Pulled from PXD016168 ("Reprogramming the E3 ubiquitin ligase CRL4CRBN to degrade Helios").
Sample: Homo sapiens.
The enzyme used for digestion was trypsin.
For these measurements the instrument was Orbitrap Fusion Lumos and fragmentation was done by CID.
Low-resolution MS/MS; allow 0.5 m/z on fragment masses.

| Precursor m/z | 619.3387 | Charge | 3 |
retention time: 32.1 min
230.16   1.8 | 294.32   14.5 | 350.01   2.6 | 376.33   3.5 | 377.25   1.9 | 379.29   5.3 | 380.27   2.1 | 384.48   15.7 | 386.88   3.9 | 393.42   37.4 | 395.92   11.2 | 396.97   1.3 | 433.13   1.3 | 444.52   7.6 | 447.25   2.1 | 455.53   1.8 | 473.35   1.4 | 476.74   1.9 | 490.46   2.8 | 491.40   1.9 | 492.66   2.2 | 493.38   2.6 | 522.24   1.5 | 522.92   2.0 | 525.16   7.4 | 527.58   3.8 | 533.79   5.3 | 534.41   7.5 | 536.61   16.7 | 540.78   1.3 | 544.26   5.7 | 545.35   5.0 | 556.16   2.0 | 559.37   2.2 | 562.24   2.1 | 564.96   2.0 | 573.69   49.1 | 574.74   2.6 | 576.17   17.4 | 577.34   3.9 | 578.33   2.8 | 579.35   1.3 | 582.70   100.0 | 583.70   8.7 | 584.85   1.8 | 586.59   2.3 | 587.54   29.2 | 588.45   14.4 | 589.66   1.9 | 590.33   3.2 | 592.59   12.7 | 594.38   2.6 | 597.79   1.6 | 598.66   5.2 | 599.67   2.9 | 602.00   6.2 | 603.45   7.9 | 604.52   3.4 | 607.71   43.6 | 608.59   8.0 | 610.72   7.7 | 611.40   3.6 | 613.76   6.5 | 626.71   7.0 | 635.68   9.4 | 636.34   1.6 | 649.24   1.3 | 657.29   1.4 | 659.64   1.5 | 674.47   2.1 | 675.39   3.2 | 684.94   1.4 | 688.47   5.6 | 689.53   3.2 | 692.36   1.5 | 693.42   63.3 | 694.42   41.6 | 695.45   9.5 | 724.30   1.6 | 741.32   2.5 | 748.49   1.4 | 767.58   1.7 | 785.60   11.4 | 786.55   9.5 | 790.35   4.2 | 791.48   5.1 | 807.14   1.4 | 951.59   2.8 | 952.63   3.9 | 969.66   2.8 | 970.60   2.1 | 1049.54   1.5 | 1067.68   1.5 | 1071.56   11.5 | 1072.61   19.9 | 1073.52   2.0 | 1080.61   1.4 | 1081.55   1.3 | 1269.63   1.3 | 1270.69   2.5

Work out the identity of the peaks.
- 294.32: y3++
- 376.33: y1
- 393.42: y5++
- 395.92: b6++
- 444.52: b7++
- 490.46: y2
- 533.79: y8++
- 536.61: b9++
- 573.69: y9-H2O++
- 576.17: b10-H2O++
- 582.70: y9++
- 587.54: y3
- 588.45: y3 isotope
- 635.68: b11++
- 688.47: y4
- 689.53: y4 isotope
- 693.42: b5
- 785.60: y5
- 790.35: b6
- 969.66: y7
- 970.60: y7 isotope
- 1071.56: b9

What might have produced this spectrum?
{"(+229.16)-M(+15.99)TGSAPPPSPTPNK(+229.16)": "99%"}

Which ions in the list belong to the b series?
b5, b6, b7, b9 and b11.

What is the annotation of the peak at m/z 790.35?
m/z 790.35 is assigned as b6, that is, the first 6 residues (MTGSAP), charge 1+.

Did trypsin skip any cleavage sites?
No, none.

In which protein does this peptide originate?
Zinc finger MYM-type protein 2 (ZMYM2, Q9UBW7), residues 830 to 843.